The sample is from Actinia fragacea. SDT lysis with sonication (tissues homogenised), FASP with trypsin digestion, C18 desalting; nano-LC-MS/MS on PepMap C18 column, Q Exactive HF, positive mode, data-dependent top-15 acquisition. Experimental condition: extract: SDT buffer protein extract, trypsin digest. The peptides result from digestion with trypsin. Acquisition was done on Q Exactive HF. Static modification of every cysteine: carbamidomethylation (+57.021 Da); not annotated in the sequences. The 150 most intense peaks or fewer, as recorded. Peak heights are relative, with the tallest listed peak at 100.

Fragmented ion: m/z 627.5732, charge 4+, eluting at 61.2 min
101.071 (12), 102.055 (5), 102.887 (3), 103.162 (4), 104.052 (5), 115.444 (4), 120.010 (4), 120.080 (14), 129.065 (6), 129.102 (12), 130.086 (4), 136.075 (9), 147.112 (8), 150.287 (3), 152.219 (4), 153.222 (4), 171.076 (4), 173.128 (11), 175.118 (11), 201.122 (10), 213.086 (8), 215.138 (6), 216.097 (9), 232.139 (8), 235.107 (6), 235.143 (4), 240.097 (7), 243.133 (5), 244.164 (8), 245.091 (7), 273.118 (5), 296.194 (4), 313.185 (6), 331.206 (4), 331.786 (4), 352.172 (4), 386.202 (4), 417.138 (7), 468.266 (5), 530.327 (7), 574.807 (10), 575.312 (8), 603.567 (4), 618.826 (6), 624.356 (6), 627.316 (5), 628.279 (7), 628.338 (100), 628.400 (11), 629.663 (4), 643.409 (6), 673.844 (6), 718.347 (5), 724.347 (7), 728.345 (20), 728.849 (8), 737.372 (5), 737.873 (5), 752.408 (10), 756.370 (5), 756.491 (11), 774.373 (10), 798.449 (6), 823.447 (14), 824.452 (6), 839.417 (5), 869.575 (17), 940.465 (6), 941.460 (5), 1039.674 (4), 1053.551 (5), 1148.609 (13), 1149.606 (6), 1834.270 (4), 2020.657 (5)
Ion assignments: 175.118 = y1, 232.139 = y2, 331.206 = y3, 468.266 = y4, 624.356 = y6, 752.408 = y7, 823.447 = y8, 1148.609 = y11, 574.807 = y11++, 774.373 = b7, 673.844 = y13-NH3++, 737.372 = y14-H2O++, 737.873 = y14-NH3++, 756.370 = b7-H2O, 313.185 = int. LQA, 101.071 = Imm-Q, 102.055 = Imm-E, 575.312 = y11++ 13C, 824.452 = y8 13C, 1149.606 = y11 13C
Potential peptides:
  TCTVLQAIEQQSPDIAQGVHVGR [strong]
Chemical formula: C105H175N33O36S
Calculated mass: 2506.2598 Da
Precursor error: +1.5 ppm
Explained intensity: 25%
Cleavages seen: 9 of 22
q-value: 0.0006
Precursor neutral mass: 2506.264 Da
Residues the ladder does not order: T1-A7, I8-S12, P13-I15, G18-V19